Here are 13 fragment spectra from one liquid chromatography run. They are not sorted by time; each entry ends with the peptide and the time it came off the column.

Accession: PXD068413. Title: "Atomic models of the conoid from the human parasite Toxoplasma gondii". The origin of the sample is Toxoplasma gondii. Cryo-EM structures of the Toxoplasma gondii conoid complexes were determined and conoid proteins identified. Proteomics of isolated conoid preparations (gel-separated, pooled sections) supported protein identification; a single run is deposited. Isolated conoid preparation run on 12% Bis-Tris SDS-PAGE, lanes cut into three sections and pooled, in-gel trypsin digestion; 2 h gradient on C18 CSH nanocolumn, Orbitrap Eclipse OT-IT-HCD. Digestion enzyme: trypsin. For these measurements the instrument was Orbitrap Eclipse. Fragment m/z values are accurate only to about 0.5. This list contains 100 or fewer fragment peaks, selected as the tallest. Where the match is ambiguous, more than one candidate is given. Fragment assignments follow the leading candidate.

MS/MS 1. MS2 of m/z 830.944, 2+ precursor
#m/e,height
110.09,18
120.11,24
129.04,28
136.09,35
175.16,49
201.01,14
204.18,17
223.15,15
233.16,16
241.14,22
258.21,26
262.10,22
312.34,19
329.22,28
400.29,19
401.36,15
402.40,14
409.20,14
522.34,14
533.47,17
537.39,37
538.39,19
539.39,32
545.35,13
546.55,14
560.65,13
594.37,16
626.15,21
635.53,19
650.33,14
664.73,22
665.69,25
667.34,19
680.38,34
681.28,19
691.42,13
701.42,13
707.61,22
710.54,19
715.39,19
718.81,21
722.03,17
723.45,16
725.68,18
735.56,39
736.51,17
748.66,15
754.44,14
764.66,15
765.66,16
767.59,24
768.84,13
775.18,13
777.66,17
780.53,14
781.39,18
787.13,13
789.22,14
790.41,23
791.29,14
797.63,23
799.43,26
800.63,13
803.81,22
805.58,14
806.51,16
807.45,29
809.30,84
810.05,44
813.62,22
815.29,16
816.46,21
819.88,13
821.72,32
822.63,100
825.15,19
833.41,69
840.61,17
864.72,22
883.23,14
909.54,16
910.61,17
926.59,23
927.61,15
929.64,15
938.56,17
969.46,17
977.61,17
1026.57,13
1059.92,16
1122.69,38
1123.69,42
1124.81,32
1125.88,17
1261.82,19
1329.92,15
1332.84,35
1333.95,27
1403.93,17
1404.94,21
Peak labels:
120.11,immonium F
136.09,immonium Y
175.16,y1+
241.14,b2-NH3+
258.21,b2+
312.34,b3-NH3+
329.22,b3+
409.20,y3+ or b4-NH3+
522.34,b5-NH3+
537.39,y4+
539.39,b5+
707.61,a7+
735.56,b7+
736.51,b7+ M+1
780.53,y13++
821.72,precursor-H2O++
909.54,y7-NH3+
926.59,y7+
927.61,y7+ M+1
977.61,b9-H2O+
1122.69,y9+
1332.84,y11+
1333.95,y11+ M+1
1403.93,y12+
Proposed sequence: TRAPIPVPYEQFSR
Assignment confidence: 99%
Next best: -
RT (min): 57.6

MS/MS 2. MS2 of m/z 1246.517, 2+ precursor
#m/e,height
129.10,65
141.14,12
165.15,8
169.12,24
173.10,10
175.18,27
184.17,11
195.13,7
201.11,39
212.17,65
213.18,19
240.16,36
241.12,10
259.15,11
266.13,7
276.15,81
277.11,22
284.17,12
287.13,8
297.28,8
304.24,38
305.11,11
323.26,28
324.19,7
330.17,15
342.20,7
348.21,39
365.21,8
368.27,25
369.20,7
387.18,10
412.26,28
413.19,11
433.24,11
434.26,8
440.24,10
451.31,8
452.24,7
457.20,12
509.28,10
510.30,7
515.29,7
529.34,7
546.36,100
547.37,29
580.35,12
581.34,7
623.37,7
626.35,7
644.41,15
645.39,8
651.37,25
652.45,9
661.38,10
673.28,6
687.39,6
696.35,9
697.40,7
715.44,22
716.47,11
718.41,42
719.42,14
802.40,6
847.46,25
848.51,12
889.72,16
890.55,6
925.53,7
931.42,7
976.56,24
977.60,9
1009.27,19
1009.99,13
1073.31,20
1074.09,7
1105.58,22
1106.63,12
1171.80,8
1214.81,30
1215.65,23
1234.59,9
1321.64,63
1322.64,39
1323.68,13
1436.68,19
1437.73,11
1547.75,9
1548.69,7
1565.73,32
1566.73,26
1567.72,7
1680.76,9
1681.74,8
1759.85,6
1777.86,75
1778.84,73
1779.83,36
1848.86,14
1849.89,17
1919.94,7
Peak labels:
173.10,a2+
175.18,y1+
184.17,b2-NH3+
201.11,b2+
287.13,y2-NH3+
304.24,y2+
330.17,b3-H2O+
348.21,b3+
433.24,y3+
529.34,y4-NH3+
546.36,y4+
547.37,y4+ M+1
626.35,b6-H2O+
644.41,b6+
645.39,b6+ M+1
661.38,y5+
687.39,a7+
715.44,b7+
716.47,b7+ M+1
718.41,y6+
719.42,y6+ M+1
847.46,y7+
848.51,y7+ M+1
889.72,y15++
976.56,y8+
977.60,y8+ M+1
1009.27,y18++
1073.31,y19++
1105.58,y9+
1106.63,y9+ M+1
1234.59,y10+
1321.64,y11+
1322.64,y11+ M+1
1436.68,y12+
1437.73,y12+ M+1
1547.75,y13-H2O+
1565.73,y13+
1566.73,y13+ M+1
1680.76,y14+
1681.74,y14+ M+1
1759.85,y15-H2O+
1777.86,y15+
1778.84,y15+ M+1
1848.86,y16+
1849.89,y16+ M+1
1919.94,y17+
Proposed sequence: AEM[+15.9949]KPAAPDEDSEEEEGDLEER
Assignment confidence: 99%
Next best: -
RT (min): 30.8

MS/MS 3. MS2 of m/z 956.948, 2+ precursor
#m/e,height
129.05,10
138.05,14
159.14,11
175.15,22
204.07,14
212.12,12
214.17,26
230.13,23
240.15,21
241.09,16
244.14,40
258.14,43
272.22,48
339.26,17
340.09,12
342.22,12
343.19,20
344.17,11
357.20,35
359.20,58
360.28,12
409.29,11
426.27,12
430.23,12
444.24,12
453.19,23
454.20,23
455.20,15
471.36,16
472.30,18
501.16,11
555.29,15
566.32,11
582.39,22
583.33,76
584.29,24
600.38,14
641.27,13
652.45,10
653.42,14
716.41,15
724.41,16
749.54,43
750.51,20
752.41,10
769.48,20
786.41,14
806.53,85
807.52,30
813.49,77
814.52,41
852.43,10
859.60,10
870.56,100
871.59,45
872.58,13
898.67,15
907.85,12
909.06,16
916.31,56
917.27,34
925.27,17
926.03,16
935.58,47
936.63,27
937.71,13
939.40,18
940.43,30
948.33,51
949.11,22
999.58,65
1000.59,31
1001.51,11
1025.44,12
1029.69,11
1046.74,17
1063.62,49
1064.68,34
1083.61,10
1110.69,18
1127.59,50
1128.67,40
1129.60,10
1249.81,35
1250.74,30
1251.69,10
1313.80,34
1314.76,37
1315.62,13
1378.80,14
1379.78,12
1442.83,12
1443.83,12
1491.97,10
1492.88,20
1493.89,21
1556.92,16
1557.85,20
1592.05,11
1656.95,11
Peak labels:
159.14,immonium W
175.15,y1+
230.13,a2+
240.15,b2-H2O+
258.14,b2+
272.22,y2+
339.26,b3-H2O+
342.22,y3-NH3+
357.20,b3+
359.20,y3+
360.28,y3+ M+1
453.19,b4-H2O+
471.36,b4+
472.30,y4+
582.39,b5-H2O+
583.33,b5-NH3+
584.29,b5-NH3+ M+1
600.38,b5+
716.41,y6+
786.41,b6+
813.49,y7+
814.52,y7+ M+1
870.56,y8+
871.59,y8+ M+1
948.33,precursor-H2O++
999.58,y9+
1000.59,y9+ M+1
1025.44,b8-H2O+
1127.59,y10+
1128.67,y10+ M+1
1313.80,y11+
1442.83,y12+
1443.83,y12+ M+1
Proposed sequence: QEVNEWQEGPPM[+15.9949]ISPR
Assignment confidence: 99%
Next best: -
RT (min): 56.8

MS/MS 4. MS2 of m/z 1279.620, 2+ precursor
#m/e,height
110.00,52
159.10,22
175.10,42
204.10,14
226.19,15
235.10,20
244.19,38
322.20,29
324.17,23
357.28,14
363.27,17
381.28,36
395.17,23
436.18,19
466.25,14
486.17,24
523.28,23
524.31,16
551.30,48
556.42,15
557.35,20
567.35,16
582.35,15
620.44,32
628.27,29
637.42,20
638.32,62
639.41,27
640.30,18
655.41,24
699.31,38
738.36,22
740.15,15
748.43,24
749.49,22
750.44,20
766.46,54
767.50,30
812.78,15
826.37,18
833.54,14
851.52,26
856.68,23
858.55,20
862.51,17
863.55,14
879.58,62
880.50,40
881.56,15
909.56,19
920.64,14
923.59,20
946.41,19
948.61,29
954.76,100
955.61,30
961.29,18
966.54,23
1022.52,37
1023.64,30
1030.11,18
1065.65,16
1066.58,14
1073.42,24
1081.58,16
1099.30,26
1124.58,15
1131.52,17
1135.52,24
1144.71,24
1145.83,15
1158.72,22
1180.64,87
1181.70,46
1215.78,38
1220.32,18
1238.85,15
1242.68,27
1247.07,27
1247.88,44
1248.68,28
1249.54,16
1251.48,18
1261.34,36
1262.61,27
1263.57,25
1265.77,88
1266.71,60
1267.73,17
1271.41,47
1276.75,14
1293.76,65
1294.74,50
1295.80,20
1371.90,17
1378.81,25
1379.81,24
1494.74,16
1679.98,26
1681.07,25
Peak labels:
110.00,immonium H
159.10,immonium W
226.19,y2-H2O+
244.19,y2+
363.27,y3-H2O+
381.28,y3+
523.28,a6+
551.30,b6+
567.35,y4+
620.44,y5-H2O+
638.32,b7+ or y5+
738.36,a8+ or y14-H2O++
748.43,b8-H2O+
766.46,b8+
767.50,b8+ M+1
851.52,a9+
862.51,b9-NH3+
879.58,b9+
880.50,b9+ M+1
909.56,y8+
948.61,b10-H2O+
961.29,y18++ or b20++
966.54,b10+
1065.65,b11+
1081.58,y10+
1180.64,b12+
1181.70,b12+ M+1
1215.78,y23++
1265.77,y12+
1266.71,y12+ M+1
1276.75,b13-NH3+
1293.76,b13+
1294.74,b13+ M+1
1378.81,y13+
1379.81,y13+ M+1
1679.98,y16+
1681.07,y16+ M+1
Proposed sequence: GALGDHSQISVDIPSGDEAAAWHPK
Assignment confidence: 99%
Next best: -
RT (min): 65.1

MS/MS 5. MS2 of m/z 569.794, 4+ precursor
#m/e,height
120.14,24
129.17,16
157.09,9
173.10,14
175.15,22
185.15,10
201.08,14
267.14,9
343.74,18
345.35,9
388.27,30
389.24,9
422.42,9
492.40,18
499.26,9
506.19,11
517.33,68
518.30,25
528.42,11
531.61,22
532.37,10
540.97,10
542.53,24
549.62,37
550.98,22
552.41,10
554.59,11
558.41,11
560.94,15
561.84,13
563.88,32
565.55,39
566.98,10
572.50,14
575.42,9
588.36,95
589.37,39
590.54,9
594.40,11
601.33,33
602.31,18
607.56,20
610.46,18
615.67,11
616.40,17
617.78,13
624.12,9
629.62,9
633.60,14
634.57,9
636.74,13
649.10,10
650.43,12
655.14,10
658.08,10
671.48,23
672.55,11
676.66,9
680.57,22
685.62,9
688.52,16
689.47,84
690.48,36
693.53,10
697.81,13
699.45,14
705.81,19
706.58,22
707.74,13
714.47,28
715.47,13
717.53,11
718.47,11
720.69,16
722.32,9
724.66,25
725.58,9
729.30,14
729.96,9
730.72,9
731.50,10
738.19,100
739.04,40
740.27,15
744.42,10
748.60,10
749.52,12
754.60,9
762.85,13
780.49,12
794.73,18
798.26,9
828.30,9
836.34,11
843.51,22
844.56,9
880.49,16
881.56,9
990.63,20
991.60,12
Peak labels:
175.15,y1+
201.08,b2+
388.27,y3+
389.24,y3+ M+1
422.42,b7++
517.33,y4+
518.30,y4+ M+1
563.88,b14+++
565.55,precursor-H2O++++
588.36,y5+
589.37,y5+ M+1
601.33,b5+
616.40,b10++
680.57,b11++
689.47,y6+
690.48,y6+ M+1
714.47,b6+
715.47,b6+ M+1
717.53,y12++
738.19,b12++
794.73,b13++
843.51,b7+
844.56,b7+ M+1
880.49,b15++
Proposed sequence: VTRDELEM[+15.9949]KLQDLTAENVR
Assignment confidence: 99%
Next best: -
RT (min): 67.8

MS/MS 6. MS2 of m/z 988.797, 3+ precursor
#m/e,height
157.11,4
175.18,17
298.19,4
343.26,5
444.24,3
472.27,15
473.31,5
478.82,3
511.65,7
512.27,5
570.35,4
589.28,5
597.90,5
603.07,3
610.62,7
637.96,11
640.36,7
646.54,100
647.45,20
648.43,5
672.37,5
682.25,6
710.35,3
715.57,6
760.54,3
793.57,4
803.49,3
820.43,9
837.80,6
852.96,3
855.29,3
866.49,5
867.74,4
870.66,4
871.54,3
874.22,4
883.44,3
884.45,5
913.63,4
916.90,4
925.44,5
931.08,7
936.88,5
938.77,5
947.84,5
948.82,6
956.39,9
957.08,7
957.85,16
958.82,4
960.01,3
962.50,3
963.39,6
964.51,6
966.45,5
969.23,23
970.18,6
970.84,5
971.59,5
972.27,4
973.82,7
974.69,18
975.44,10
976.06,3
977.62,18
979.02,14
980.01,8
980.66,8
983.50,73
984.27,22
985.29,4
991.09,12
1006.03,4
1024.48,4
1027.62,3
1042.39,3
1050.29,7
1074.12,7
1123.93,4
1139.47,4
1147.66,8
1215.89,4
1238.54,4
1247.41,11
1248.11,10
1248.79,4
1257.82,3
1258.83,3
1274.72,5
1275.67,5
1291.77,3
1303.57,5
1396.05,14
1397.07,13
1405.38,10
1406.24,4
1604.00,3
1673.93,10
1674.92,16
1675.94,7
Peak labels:
157.11,y1-H2O+
175.18,y1+
343.26,b2+
444.24,a3+
472.27,b3+
473.31,b3+ M+1
640.36,b5+
646.54,b11++
672.37,y6+
866.49,b7+
956.39,y8+
969.23,b17++
1027.62,y9+
1247.41,y23++
1274.72,b11-NH3+
1275.67,b11-NH3+ M+1
1291.77,b11+
1396.05,b25++ or y25-H2O++
1673.93,y15+
Proposed sequence: RWEPAPERGPDAPTFTEAHFHTGSDR
Assignment confidence: 99%
Next best: -
RT (min): 43.7

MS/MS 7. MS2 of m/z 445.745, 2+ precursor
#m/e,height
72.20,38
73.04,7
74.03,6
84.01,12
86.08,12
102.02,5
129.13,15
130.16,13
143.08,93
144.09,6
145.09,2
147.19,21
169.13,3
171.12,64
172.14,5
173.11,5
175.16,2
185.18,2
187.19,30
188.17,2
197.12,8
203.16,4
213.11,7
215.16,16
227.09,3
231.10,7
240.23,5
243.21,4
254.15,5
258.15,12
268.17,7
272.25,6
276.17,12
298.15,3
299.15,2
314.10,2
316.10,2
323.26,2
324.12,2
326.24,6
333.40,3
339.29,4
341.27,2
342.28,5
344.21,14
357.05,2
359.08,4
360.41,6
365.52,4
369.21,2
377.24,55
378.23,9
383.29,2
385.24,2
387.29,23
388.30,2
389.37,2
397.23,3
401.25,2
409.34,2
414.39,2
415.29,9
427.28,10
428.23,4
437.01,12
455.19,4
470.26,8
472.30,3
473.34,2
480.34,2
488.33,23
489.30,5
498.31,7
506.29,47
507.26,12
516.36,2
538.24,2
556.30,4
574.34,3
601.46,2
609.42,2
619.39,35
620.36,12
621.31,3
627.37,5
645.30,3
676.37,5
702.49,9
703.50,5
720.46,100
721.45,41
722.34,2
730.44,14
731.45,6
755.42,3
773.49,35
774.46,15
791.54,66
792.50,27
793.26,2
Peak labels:
86.08,immonium L/I
129.13,y1-H2O+
143.08,a2+
147.19,y1+
171.12,b2+
258.15,y2-H2O+
272.25,b3+
276.17,y2+
377.24,y3+
378.23,y3+ M+1
385.24,b4+
387.29,y7-H2O++
437.01,precursor-H2O++
488.33,y4-H2O+
506.29,y4+
507.26,y4+ M+1
601.46,y5-H2O+
619.39,y5+
620.36,y5+ M+1
702.49,y6-H2O+
703.50,y6-H2O+ M+1
720.46,y6+
721.45,y6+ M+1
791.54,y7+
792.50,y7+ M+1
Proposed sequence: VATLETEK
Assignment confidence: 99%
Next best: -
RT (min): 15.1

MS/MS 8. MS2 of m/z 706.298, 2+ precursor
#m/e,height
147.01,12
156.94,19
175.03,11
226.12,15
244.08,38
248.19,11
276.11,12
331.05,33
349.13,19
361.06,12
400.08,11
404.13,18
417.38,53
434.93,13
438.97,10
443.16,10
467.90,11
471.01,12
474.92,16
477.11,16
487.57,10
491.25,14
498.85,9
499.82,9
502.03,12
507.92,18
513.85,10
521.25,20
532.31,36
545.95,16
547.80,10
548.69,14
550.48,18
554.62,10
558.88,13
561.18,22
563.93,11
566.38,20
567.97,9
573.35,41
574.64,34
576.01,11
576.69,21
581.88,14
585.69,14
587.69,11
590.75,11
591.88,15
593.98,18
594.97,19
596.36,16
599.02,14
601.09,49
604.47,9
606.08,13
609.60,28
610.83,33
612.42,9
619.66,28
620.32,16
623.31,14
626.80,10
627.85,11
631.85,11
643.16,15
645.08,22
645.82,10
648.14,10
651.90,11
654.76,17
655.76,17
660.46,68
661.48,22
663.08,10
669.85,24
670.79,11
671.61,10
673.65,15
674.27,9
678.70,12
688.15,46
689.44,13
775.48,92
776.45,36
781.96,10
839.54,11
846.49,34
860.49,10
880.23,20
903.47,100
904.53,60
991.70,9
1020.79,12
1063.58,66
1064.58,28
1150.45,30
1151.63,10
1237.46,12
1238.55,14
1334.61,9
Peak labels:
175.03,b2+ or y1+
331.05,y8++
349.13,b4+
417.38,y5+
491.25,b5-H2O+
532.31,y12++
566.38,b6+
573.35,y7+
576.01,y13++
660.46,y8+
661.48,y8+ M+1
663.08,y15++
775.48,y9+
776.45,y9+ M+1
846.49,y10+
903.47,y11+
904.53,y11+ M+1
1063.58,y12+
1064.58,y12+ M+1
1150.45,y13+
1151.63,y13+ M+1
Proposed sequence: SSSSC[+57.0215]GADSGVGGGAR
Assignment confidence: 99%
Next best: -
RT (min): 7.1

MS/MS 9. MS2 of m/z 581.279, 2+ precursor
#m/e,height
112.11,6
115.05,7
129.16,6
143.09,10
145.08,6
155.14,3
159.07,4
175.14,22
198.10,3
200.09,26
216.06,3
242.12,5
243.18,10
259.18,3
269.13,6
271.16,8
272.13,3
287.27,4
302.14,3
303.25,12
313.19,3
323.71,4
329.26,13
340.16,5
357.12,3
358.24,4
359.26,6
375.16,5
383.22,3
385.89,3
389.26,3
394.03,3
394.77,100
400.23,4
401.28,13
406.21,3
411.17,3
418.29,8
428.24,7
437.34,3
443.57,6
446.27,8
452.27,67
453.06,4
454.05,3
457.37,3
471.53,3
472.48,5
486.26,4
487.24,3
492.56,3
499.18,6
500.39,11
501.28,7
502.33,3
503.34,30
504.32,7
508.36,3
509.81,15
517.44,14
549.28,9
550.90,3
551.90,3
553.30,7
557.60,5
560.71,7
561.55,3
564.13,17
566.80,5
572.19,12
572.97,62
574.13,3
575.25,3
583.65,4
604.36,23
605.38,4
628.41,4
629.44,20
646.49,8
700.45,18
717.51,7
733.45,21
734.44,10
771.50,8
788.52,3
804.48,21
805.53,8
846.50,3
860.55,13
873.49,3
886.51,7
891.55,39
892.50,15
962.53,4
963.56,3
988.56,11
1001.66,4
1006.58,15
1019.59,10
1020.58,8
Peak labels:
143.09,b2+
175.14,y1+
200.09,b3+
243.18,a4+
271.16,b4+
340.16,b5-H2O+
358.24,b5+
389.26,y4-NH3+
401.28,a6+
406.21,y4+
486.26,y5-NH3+
503.34,y5+
504.32,y5+ M+1
572.19,precursor-H2O++
604.36,y6+
605.38,y6+ M+1
733.45,y7+
734.44,y7+ M+1
804.48,y8+
805.53,y8+ M+1
873.49,y9-H2O+
891.55,y9+
892.50,y9+ M+1
962.53,y10+
963.56,y10+ M+1
1019.59,y11+
1020.58,y11+ M+1
Proposed sequence: AAGASAETPGSSR
Assignment confidence: 99%
Next best: -
RT (min): 11.6

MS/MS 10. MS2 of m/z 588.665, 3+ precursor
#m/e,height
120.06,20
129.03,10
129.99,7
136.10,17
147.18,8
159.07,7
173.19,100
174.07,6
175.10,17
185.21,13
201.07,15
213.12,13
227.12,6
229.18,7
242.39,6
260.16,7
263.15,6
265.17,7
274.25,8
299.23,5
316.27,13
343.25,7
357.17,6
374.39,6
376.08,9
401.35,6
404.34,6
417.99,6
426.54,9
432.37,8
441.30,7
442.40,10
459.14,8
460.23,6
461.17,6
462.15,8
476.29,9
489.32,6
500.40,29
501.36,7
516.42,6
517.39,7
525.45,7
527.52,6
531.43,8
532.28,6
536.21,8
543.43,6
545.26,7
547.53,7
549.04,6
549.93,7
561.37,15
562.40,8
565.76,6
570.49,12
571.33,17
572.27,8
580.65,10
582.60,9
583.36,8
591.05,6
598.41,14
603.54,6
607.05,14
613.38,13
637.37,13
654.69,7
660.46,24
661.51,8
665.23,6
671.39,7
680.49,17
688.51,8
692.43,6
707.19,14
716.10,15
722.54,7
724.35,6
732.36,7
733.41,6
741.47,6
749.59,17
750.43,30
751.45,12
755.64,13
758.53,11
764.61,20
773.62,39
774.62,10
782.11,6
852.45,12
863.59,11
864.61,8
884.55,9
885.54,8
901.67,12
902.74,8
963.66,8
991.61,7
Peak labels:
136.10,immonium Y
147.18,y1+
173.19,b3++
260.16,y2+
432.37,y4+
561.37,y5+
637.37,b5+
660.46,y6+
661.51,y6+ M+1
750.43,b6+
751.45,b6+ M+1
773.62,y7+
774.62,y7+ M+1
863.59,b7+
884.55,y8-NH3+
901.67,y8+
902.74,y8+ M+1
991.61,b8+
Proposed sequence: KSEYELLQLVETAIK
Assignment confidence: 99%
Next best: -
RT (min): 94.6

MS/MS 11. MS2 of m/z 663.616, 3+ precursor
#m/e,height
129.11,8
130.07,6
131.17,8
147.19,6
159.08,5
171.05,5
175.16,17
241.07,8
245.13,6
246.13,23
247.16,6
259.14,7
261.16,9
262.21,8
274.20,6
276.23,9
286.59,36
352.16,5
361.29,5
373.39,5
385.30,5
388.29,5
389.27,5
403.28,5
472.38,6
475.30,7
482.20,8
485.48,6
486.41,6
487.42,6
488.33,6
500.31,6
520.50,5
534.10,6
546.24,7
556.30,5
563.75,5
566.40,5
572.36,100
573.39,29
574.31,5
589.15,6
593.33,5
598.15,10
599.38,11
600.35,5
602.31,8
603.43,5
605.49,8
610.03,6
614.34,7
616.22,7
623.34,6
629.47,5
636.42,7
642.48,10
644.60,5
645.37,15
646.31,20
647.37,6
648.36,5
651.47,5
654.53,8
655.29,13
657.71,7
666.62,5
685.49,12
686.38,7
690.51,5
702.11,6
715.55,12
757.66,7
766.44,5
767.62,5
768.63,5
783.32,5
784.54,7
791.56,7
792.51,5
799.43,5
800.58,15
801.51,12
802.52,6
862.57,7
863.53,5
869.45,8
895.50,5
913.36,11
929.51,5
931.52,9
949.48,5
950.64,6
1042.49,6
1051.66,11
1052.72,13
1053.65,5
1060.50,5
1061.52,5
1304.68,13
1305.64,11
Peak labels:
175.16,y1+
246.13,y2+
286.59,y5++
361.29,y3+
475.30,y4+
572.36,y5+
573.39,y5+ M+1
599.38,b5-NH3+
600.35,b5-NH3+ M+1
616.22,b5+
645.37,a6+
655.29,b6-H2O+
685.49,y6+
800.58,y7+
929.51,y8+
931.52,b8+
1060.50,b9+
1304.68,b11+
1305.64,b11+ M+1
Proposed sequence: ENKDEGEEEEDIPNDAR
Assignment confidence: 99%
Next best: -
RT (min): 21.0

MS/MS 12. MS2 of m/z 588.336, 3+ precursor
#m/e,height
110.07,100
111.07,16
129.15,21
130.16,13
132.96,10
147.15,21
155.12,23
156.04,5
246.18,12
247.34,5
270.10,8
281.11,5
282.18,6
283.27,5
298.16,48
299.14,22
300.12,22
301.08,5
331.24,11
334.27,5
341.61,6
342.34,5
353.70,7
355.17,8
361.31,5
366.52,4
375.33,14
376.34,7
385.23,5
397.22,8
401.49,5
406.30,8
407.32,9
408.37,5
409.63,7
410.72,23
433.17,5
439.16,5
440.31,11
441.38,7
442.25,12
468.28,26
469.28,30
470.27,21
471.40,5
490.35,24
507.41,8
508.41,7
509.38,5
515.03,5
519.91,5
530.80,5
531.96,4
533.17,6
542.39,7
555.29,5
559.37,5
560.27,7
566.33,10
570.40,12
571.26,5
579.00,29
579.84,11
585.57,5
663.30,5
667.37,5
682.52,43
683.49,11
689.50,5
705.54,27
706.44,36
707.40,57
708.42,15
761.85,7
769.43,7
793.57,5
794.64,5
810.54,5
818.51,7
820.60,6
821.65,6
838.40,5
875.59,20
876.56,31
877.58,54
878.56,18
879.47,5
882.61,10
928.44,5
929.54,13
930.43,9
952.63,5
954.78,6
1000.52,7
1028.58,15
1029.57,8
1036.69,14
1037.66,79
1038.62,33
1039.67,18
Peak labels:
129.15,y1-H2O+
147.15,y1+
355.17,b3+
406.30,b9++
442.25,b4+ or b10++
570.40,b6+
571.26,b6+ M+1
585.57,y5+
682.52,y6+
683.49,y6+ M+1
706.44,b8-H2O+
707.40,b8-NH3+
708.42,b8-NH3+ M+1
810.54,y7+
882.61,b10+
952.63,y9+
Proposed sequence: KLLSAGGPSAAQPANRPK
Assignment confidence: 99%
Next best: -
RT (min): 16.9

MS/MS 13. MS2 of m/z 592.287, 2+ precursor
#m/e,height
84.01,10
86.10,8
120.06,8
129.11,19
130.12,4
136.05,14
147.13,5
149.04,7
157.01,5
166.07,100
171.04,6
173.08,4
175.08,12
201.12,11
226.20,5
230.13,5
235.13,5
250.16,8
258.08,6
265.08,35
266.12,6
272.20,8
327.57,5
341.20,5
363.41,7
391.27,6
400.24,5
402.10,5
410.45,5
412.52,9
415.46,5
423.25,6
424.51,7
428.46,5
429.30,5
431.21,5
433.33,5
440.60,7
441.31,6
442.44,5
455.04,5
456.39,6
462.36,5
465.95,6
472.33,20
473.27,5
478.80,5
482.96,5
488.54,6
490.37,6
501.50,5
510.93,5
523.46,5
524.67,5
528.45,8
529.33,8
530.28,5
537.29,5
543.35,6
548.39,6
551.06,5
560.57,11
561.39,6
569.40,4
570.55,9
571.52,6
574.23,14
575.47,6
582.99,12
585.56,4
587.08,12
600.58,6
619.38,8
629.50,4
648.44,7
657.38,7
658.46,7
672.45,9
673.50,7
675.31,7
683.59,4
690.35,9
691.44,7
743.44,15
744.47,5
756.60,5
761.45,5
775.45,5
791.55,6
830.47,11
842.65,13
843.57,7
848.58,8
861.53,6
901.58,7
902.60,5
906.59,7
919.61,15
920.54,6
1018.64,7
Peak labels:
166.07,y1+
235.13,a2+
265.08,y2+
391.27,b3+
423.25,y4+
462.36,a4+
472.33,b4-H2O+
490.37,b4+
619.38,b5+
672.45,b6-H2O+
690.35,b6+
743.44,b7-H2O+
761.45,b7+
775.45,y8-H2O+
830.47,b8-H2O+
848.58,b8+
919.61,b9+
920.54,b9+ M+1
Proposed sequence: FDKVEAASAVM[+15.9949]
Assignment confidence: 99%
Next best: -
RT (min): 31.1